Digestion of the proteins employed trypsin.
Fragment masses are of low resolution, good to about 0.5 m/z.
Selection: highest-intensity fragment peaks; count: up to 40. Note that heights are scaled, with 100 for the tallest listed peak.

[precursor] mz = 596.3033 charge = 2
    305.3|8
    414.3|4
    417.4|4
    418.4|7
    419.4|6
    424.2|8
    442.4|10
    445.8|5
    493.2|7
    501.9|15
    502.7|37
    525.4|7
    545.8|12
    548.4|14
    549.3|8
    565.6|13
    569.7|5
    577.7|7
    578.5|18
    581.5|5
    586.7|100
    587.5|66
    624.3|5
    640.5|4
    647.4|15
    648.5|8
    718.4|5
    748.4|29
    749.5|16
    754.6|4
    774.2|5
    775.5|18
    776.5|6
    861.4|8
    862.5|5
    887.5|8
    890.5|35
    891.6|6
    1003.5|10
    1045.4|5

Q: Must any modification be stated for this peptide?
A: No, none.

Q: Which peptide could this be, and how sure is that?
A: TSIDGHYLSAK
Conf.: 0.99

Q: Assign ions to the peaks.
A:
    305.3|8 y3+
    414.3|4 unknown
    417.4|4 b4+
    418.4|7 y4+
    419.4|6 unknown
    424.2|8 unknown
    442.4|10 unknown
    445.8|5 y8++
    493.2|7 unknown
    501.9|15 unknown
    502.7|37 y9++
    525.4|7 unknown
    545.8|12 y10++
    548.4|14 unknown
    549.3|8 unknown
    565.6|13 unknown
    569.7|5 unknown
    577.7|7 unknown
    578.5|18 unknown
    581.5|5 y5+
    586.7|100 unknown
    587.5|66 unknown
    624.3|5 unknown
    640.5|4 unknown
    647.4|15 unknown
    648.5|8 unknown
    718.4|5 y6+
    748.4|29 unknown
    749.5|16 unknown
    754.6|4 unknown
    774.2|5 unknown
    775.5|18 y7+
    776.5|6 y7+ iso1
    861.4|8 unknown
    862.5|5 unknown
    887.5|8 b8+
    890.5|35 y8+
    891.6|6 y8+ iso1
    1003.5|10 y9+
    1045.4|5 b10+

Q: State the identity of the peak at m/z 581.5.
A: Ion: y5+. m/z: 581.5. Corresponds to the last 5 residues (YLSAK), charge 1+.

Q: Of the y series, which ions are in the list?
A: y3, y4, y5, y6, y7, y8, y9 and y10.

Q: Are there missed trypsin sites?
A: Missed sites: 0.